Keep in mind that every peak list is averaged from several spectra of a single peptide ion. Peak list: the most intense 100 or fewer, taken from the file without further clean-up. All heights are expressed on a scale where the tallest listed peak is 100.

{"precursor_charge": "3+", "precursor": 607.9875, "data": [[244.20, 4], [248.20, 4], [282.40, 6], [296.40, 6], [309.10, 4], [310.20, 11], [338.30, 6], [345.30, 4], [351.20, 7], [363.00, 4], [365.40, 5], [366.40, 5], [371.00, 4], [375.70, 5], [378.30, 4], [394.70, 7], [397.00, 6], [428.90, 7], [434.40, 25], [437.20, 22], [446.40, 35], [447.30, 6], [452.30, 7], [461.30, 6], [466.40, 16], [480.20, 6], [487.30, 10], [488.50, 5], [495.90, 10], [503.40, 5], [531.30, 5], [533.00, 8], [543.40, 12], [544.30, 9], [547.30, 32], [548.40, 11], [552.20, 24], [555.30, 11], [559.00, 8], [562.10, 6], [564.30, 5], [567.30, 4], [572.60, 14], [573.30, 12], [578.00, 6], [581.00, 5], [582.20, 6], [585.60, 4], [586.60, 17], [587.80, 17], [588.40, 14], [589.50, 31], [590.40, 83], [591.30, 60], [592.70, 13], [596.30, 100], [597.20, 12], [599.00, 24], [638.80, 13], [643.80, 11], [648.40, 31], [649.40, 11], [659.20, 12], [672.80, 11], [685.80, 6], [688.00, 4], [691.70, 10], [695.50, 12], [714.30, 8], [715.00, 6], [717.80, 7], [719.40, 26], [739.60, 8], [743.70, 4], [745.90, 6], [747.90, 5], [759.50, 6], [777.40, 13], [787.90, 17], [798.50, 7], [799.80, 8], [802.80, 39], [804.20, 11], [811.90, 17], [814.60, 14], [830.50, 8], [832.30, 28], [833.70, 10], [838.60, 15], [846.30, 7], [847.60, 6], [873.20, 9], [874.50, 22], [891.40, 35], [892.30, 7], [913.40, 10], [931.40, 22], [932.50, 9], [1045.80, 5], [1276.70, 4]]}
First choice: ISLFEELVNETIDATK
Probability correct: 0.99
Formula: C81H132N18O29
Calculated mass: 1820.9408 Da
Matched intensity: 39%
Cleavages seen: 12 of 15
Stretches of unproven order: I1-S2, L3-F4, D13-A14
Fragment annotation:
y2 248.20
y4 434.40
y8^2 446.40
b4 461.30
b8^2 466.40
y9^2 495.90
y5 547.30
y5 iso1 548.40
y10^2 552.20
b10^2 587.80
b5 590.40
b11^2 638.80
y6 648.40
y6 iso1 649.40
b6 719.40
y7-18 759.50
y7 777.40
b14^2 787.90
y14^2 811.90
b7 832.30
b15^2 838.60
y8 891.40
y8 iso1 892.30
b8 931.40
b8 iso1 932.50

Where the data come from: The sample is from Schizosaccharomyces pombe. The technique used to fragment the peptides was CID. Fragment m/z values are accurate only to about 0.5.